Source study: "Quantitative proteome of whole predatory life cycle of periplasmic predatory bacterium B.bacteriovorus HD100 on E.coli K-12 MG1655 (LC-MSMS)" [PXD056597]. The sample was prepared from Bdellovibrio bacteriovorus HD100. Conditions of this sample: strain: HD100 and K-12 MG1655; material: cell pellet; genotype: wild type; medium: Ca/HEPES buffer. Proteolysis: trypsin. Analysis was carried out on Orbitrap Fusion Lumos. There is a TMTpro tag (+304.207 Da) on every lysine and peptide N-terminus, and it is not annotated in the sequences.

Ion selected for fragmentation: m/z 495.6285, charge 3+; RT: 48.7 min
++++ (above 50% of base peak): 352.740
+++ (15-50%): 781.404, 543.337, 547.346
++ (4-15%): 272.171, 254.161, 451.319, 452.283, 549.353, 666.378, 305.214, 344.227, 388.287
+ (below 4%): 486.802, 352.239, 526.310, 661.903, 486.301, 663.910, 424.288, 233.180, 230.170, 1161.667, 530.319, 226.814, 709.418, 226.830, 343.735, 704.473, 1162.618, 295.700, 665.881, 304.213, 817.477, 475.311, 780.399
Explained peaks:
451.319	y1
304.213	y2^2
704.473	y3
352.740	y3^2
452.283	b1
666.378	b3
781.404	b4
295.700	y2-NH3^2
344.227	y3-NH3^2
424.288	a1
254.161	PR internal
305.214	whole tag
Ranked matches:
  FVDDPRK, 95%
Calculated mass: 1483.8644 Da; Precursor error: -0.5 ppm; Matched intensity: 66%; Bonds covered: 5 of 6; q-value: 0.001; Source protein: S1 motif domain-containing protein (Bd0954, Q6MPA5); Protein positions: 685-691; Taxon: Bdellovibrio bacteriovorus